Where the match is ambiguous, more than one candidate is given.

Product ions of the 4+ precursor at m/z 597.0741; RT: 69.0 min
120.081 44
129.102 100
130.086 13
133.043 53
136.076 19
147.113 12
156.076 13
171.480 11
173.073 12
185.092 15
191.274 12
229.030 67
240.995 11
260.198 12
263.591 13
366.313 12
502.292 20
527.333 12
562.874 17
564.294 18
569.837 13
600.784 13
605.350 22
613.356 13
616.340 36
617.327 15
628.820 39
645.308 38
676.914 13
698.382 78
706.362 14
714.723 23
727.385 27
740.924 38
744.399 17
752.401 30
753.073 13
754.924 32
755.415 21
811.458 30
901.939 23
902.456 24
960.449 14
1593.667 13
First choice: KLLIQKLTDVAEEC[Carbamidomethyl]QNNQLK (prob. 0.90)
Mods: carbamidomethylation on C14 | Molecular formula: C102H177N29O34S | Calculated monoisotopic mass: 2384.2733 Da | Error: -2.5 ppm | Matched intensity: 30% | Bonds covered: 8 of 19 | Protein: 1-phosphatidylinositol 4,5-bisphosphate phosphodiesterase beta-1 (PLCB1, Q9NQ66) | Organism: Homo sapiens | Residues the ladder does not order: L2-D9, V10-E12, E13-C14, N17-Q18
Fragment ions:
| m/z | ion |
|---|---|
| 129.102 | y1-H2O |
| 130.086 | y1-NH3 |
| 133.043 | Imm-C(cam) |
| 147.113 | y1 |
| 260.198 | y2 |
| 502.292 | y4 |
| 527.333 | b9^2+ |
| 616.340 | y5 |
| 676.914 | b12^2+ |
| 727.385 | y6-NH3 |
| 744.399 | y6 |
| 753.073 | y19^3+ |

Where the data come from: The specimen is from Homo sapiens. Conditions of this sample: material: frontal cortex; clinical group: Alzheimer's disease. Proteolysis: Lys-N. The peptide ions were fragmented by HCD; the mass spectrometer was Orbitrap Eclipse.